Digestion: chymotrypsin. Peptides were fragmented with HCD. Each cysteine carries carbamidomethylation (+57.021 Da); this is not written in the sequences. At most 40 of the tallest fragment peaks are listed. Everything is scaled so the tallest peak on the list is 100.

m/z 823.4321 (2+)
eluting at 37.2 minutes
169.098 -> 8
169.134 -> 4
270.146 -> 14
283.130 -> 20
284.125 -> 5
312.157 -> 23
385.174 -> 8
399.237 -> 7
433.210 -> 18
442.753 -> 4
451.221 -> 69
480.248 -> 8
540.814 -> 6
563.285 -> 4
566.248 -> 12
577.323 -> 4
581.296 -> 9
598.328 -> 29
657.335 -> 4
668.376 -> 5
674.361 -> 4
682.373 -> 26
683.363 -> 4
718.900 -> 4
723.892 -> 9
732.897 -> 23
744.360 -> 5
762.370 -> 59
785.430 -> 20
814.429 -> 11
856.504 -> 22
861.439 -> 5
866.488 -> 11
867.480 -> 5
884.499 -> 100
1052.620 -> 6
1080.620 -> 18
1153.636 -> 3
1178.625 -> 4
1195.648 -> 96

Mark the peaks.
169.098 -> int PA, 270.146 -> int PAT, 283.130 -> y2, 284.125 -> int DPA, 312.157 -> int PVD, 385.174 -> int DPAT, 399.237 -> b3, 433.210 -> y4-18, 442.753 -> b8^2, 451.221 -> y4, 480.248 -> int PVDPA, 540.814 -> b10^2, 566.248 -> y5, 581.296 -> int PVDPAT, 598.328 -> b11^2, 657.335 -> b6, 682.373 -> b13^2, 723.892 -> b14-18^2, 732.897 -> b14^2, 744.360 -> y7-18, 762.370 -> y7, 785.430 -> b7, 814.429 -> parent-18^2, 856.504 -> a8, 861.439 -> y8, 866.488 -> b8-18, 867.480 -> b8-17, 884.499 -> b8, 1052.620 -> a10, 1080.620 -> b10, 1178.625 -> b11-17, 1195.648 -> b11

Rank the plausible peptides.
  RIEGSNKVPVDPATY [very strong, 99%]

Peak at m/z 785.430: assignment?
The peak at m/z 785.430 is assigned to b7, which represents the first 7 residues (RIEGSNK), charge 1+.

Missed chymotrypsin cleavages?
The peptide contains none.

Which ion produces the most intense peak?
The peak at m/z 884.499 belongs to b8, i.e. the first 8 residues (RIEGSNKV), charge 1+.